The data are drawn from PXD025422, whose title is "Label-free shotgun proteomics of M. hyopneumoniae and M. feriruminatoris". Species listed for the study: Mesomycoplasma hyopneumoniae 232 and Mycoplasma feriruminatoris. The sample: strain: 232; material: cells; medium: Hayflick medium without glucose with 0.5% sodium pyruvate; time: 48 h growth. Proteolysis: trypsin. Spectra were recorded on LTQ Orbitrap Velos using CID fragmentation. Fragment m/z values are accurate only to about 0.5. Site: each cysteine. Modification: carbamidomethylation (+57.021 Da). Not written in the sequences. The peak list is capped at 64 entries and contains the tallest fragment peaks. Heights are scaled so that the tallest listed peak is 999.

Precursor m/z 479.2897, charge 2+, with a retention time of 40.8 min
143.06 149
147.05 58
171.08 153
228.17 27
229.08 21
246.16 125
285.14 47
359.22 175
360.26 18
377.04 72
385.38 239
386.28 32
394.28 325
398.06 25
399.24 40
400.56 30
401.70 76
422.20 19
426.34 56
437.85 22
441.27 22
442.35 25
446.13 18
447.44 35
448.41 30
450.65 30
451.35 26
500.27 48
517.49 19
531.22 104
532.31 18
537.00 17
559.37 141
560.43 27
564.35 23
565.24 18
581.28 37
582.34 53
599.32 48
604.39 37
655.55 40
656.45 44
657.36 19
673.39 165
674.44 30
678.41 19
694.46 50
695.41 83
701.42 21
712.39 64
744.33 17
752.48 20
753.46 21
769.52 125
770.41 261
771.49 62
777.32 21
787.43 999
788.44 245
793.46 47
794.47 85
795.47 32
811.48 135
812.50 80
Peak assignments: 147.05 -> y1, 246.16 -> y2, 359.22 -> y3, 559.37 -> y5, 673.39 -> y6, 787.43 -> y7, 394.28 -> y7++, 171.08 -> b2, 285.14 -> b3, 399.24 -> b4, 500.27 -> b5, 599.32 -> b6, 712.39 -> b7, 811.48 -> b8, 228.17 -> y2-H2O, 441.27 -> y4-NH3, 656.45 -> y6-NH3, 769.52 -> y7-H2O, 770.41 -> y7-NH3, 385.38 -> y7-H2O++, 581.28 -> b6-H2O, 582.34 -> b6-NH3, 695.41 -> b7-NH3, 793.46 -> b8-H2O, 794.47 -> b8-NH3, 143.06 -> a2, 360.26 -> y3 isotope, 560.43 -> y5 isotope, 657.36 -> y6-NH3 isotope, 674.44 -> y6 isotope, 771.49 -> y7-NH3 isotope, 788.44 -> y7 isotope, 795.47 -> b8-NH3 isotope, 812.50 -> b8 isotope
Proposed peptides:
1. GINNTVIVK, probability 99%
PTMs: none
Molecular formula: C42H76N12O13
Monoisotopic mass: 956.5655 Da
Error: -0.7 ppm
Explained intensity: 81%
Observed mass: 956.565 Da
Order taken from the database: G1-I2